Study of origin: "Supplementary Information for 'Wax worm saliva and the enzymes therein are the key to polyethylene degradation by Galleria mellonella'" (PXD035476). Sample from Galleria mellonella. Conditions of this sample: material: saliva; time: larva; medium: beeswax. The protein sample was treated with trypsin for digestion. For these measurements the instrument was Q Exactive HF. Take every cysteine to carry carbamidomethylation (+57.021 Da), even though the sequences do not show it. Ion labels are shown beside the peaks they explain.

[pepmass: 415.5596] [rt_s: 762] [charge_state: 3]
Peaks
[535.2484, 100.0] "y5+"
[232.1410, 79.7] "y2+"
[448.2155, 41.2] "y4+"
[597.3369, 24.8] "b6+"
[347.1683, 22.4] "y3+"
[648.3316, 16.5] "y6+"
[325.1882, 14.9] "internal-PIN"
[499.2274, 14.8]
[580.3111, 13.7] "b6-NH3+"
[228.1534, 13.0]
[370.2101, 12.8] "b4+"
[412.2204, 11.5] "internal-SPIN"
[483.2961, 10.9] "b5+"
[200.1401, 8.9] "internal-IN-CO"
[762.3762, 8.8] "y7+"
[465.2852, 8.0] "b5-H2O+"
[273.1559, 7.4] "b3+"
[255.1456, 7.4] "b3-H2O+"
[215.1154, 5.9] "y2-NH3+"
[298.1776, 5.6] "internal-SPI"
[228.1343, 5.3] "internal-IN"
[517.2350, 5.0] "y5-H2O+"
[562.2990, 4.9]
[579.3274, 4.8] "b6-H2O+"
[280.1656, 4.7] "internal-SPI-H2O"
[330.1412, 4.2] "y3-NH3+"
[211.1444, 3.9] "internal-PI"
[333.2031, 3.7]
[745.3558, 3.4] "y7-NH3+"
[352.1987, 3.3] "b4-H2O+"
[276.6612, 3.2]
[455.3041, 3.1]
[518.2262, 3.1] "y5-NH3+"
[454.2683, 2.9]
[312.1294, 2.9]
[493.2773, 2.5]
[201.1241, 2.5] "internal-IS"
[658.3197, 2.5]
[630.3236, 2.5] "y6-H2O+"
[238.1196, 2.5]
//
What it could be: {"GKSPINISTDGR": 0.99}
Precursor error: +3.9 ppm; Bonds covered: 8 of 11; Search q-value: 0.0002; Observed mass: 1243.657 Da; Order not shown by the fragments: G1-S3, G11-R12